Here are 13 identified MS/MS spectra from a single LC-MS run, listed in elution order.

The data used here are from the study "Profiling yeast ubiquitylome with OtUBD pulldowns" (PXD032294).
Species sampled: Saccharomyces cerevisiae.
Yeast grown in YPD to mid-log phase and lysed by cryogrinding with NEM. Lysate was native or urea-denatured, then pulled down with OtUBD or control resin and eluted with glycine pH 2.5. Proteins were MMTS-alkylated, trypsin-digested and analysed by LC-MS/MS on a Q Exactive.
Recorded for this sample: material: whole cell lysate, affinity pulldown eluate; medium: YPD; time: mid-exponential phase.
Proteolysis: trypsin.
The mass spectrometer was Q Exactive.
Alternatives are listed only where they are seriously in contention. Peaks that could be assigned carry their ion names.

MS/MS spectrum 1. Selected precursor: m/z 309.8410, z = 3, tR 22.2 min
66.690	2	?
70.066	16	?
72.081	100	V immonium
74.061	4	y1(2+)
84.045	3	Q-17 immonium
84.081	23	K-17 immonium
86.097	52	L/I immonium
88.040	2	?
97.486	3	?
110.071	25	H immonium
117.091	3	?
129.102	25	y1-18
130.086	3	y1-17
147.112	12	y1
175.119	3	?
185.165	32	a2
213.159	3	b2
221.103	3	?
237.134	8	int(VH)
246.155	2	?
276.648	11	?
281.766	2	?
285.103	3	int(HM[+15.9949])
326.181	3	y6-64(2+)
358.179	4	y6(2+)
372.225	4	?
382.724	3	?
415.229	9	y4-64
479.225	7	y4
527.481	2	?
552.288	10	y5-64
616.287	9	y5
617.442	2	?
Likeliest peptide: VLVHM[+15.9949]GQK
Match probability: 0.95
Also possible: none
PTMs: oxidation on M5
Precursor mass error: +0.4 ppm
Share of listed intensity explained: 85%
Source protein: Ribosome assembly protein SQT1 (SQT1, P35184)
Measured neutral mass: 926.501 Da

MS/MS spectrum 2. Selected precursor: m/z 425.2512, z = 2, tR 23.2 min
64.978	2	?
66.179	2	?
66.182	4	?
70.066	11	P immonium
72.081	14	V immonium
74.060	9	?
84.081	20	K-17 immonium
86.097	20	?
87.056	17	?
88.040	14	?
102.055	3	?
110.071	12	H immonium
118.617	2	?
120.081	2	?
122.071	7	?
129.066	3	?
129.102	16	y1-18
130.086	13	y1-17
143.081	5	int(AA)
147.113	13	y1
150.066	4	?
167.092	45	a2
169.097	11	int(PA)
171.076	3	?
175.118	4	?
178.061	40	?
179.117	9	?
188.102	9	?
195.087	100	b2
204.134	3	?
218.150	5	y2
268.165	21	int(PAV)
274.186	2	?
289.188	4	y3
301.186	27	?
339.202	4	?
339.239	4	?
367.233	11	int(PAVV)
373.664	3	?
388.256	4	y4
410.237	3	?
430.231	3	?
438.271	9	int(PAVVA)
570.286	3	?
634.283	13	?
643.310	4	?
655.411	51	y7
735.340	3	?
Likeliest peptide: GHPAVVAAK
Match probability: 0.99
Also possible: none
PTMs: none
Precursor mass error: +1.2 ppm
Share of listed intensity explained: 61%
Source protein: Mitochondrial 2-oxodicarboxylate carrier 1 (ODC1, Q03028)
Measured neutral mass: 848.488 Da

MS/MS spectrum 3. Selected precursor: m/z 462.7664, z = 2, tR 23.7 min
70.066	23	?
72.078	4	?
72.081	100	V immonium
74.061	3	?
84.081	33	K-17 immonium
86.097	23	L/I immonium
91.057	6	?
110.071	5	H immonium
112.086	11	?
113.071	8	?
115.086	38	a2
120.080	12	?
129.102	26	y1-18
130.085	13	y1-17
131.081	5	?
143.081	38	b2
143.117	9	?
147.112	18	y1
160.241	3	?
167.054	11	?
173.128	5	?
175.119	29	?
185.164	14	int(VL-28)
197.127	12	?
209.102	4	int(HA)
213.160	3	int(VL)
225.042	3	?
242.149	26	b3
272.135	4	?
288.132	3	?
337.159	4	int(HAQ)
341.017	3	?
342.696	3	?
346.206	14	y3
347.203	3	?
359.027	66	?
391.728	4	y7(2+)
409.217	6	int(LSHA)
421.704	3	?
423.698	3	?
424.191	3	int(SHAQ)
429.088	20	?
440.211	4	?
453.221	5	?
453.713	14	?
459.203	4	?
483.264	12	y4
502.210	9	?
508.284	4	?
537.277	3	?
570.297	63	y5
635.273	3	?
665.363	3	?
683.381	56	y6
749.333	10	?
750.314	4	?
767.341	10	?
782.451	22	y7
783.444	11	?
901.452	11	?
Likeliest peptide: AAVLSHAQK
Match probability: 0.99
Also possible: none
PTMs: none
Precursor mass error: -0.7 ppm
Share of listed intensity explained: 60%
Source protein: U3 small nucleolar RNA-associated protein 25 (UTP25, P40498)
Measured neutral mass: 923.518 Da

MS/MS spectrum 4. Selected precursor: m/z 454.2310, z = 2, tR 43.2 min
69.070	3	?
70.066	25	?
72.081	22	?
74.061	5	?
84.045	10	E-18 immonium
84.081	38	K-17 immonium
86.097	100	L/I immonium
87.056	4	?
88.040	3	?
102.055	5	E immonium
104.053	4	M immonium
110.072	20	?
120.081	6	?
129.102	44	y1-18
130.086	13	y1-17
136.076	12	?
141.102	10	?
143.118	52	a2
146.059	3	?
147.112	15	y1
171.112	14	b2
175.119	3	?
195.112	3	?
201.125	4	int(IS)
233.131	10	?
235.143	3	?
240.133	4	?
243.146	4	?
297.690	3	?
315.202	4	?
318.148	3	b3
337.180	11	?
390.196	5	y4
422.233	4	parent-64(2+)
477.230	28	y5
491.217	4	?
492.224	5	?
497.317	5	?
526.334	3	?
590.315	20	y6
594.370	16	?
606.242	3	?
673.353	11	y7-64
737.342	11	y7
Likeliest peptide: GLM[+15.9949]ISGGEK
Match probability: 0.99
Also possible: none
PTMs: oxidation on M3
Precursor mass error: -0.7 ppm
Share of listed intensity explained: 66%
Source protein: Iron-sulfur clusters transporter ATM1, mitochondrial (ATM1, P40416)
Measured neutral mass: 906.447 Da

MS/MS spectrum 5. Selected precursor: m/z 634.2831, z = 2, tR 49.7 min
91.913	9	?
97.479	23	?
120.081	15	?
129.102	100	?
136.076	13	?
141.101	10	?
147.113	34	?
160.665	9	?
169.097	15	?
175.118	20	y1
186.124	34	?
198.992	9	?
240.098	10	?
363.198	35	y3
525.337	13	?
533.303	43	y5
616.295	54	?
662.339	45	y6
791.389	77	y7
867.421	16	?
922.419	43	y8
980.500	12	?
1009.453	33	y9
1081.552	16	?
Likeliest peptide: GSNSMEEGLSTR
Match probability: 0.99
Also possible: none
PTMs: none
Precursor mass error: +0.5 ppm
Share of listed intensity explained: 43%
Source protein: Vacuolar membrane protease (PFF1, P38244)
Measured neutral mass: 1266.552 Da

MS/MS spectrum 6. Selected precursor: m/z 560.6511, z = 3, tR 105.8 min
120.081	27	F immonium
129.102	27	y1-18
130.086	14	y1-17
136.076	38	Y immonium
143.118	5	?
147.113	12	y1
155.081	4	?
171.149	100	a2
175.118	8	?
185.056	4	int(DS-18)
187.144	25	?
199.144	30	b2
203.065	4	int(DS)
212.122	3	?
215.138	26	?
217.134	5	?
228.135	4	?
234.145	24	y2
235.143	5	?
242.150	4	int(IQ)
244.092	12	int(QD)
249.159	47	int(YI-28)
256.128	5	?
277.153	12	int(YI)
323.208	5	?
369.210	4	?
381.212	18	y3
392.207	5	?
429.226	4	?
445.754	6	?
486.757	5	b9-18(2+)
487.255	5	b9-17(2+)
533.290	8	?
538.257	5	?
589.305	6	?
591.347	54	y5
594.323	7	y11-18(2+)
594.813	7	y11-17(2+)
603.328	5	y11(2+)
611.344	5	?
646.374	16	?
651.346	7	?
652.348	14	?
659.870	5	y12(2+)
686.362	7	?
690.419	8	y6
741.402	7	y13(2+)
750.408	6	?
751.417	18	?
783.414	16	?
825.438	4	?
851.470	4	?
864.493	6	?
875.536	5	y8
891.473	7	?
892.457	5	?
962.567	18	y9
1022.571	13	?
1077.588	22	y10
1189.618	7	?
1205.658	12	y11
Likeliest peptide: VVYIQDSGKVPIFSK
Match probability: 0.99
Also possible: none
PTMs: none
Precursor mass error: +1.2 ppm
Share of listed intensity explained: 67%
Source protein: 5'-3' exoribonuclease 1 (XRN1, P22147)
Measured neutral mass: 1678.931 Da

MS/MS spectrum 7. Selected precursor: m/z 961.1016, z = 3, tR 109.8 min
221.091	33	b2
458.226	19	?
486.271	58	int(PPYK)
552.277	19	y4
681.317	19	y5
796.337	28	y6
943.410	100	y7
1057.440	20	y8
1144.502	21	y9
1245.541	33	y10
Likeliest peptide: GYIPPYKPAVSNSM[+15.9949]DTSNFDEEFTR
Match probability: 0.90
Also possible: none
PTMs: oxidation on M14
Precursor mass error: -2.9 ppm
Share of listed intensity explained: 95%
Source protein: Serine/threonine-protein kinase YPK1 (YPK1, P12688)
Measured neutral mass: 2880.283 Da

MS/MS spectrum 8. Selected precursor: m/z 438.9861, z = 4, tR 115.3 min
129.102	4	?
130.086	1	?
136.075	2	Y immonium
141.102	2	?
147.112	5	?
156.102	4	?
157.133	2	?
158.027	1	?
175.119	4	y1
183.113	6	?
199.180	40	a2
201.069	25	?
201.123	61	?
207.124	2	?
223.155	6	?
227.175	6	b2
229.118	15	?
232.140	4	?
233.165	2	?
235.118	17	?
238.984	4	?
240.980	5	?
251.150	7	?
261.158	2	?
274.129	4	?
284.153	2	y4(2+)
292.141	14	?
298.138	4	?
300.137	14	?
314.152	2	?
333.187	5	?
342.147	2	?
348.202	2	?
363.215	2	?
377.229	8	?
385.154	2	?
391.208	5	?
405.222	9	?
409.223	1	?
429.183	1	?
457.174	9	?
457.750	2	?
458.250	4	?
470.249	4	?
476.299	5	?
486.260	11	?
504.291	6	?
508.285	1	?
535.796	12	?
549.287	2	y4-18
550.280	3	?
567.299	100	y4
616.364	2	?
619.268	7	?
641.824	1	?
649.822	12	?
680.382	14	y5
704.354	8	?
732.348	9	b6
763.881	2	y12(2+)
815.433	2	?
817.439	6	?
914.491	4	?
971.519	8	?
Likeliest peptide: LIDDKM[+15.9949]VEILTQYR
Match probability: 0.90
Also possible: none
PTMs: oxidation on M6
Precursor mass error: +1.4 ppm
Share of listed intensity explained: 33%
Source protein: SED5-binding protein 3 (SFB3, P38810)
Measured neutral mass: 1751.915 Da

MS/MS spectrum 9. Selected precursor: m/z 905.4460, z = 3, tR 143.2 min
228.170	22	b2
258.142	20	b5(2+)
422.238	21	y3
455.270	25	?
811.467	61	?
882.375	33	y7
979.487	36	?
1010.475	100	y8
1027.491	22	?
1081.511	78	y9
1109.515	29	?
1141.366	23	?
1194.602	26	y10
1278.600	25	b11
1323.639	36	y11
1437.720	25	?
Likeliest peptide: KVEASFWTAEEIELAKDTEDFQK
Match probability: 0.90
Also possible: none
PTMs: none
Precursor mass error: +1.4 ppm
Share of listed intensity explained: 62%
Source protein: Ribonucleoside-diphosphate reductase small chain 2 (RNR4, P49723)
Measured neutral mass: 2713.316 Da

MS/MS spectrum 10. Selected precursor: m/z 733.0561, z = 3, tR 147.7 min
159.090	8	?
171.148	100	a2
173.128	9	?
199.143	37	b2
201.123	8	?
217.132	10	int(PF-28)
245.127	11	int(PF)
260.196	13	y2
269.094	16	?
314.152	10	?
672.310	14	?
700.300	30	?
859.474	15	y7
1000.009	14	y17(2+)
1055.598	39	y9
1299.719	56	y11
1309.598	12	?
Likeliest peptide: VVFNTEAHPFPVLDEEILK
Match probability: 0.90
Also possible: none
PTMs: none
Precursor mass error: -0.1 ppm
Share of listed intensity explained: 73%
Source protein: Endoplasmic reticulum mannosyl-oligosaccharide 1,2-alpha-mannosidase (MNS1, P32906)
Measured neutral mass: 2196.146 Da

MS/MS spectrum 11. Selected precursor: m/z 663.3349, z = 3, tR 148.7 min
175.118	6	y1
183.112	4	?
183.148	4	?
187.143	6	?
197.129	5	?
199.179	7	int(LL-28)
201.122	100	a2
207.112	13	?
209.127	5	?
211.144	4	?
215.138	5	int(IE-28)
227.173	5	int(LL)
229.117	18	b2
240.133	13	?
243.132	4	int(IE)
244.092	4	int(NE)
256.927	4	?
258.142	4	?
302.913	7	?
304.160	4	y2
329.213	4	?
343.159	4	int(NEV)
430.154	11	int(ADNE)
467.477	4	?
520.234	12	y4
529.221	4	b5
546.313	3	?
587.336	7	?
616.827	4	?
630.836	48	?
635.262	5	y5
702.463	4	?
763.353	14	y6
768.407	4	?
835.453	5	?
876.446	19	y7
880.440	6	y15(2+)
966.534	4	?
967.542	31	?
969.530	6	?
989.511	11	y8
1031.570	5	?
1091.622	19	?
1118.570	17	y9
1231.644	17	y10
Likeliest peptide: DIADNEVIELLKDSEER
Match probability: 0.99
Also possible: none
PTMs: none
Precursor mass error: +4.2 ppm
Share of listed intensity explained: 56%
Source protein: Mitochondrial inner membrane i-AAA protease supercomplex subunit YME1 (YME1, P32795)
Measured neutral mass: 1986.983 Da

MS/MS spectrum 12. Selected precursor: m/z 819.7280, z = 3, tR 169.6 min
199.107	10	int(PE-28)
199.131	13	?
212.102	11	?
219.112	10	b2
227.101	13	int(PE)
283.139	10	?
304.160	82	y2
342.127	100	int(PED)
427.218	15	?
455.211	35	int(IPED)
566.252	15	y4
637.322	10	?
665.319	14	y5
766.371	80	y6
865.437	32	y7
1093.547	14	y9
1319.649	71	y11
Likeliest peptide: AFMDGFNELIPEDLVTVFDER
Match probability: 0.90
Also possible: none
PTMs: none
Precursor mass error: +2.1 ppm
Share of listed intensity explained: 89%
Source protein: E3 ubiquitin-protein ligase RSP5 (RSP5, P39940)
Measured neutral mass: 2456.162 Da

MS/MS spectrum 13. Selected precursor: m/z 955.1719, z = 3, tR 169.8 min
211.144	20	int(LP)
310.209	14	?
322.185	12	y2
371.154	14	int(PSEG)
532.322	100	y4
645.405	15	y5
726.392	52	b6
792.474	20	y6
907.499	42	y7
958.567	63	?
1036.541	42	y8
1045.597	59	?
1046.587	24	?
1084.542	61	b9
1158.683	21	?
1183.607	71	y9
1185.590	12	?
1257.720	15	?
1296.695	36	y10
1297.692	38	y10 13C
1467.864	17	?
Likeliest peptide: LALHQYPNFPSEGILFEDFLPIFR
Match probability: 0.90
Also possible: none
PTMs: none
Precursor mass error: +6.8 ppm
Share of listed intensity explained: 70%
Source protein: Adenine phosphoribosyltransferase 1 (APT1, P49435)
Measured neutral mass: 2862.494 Da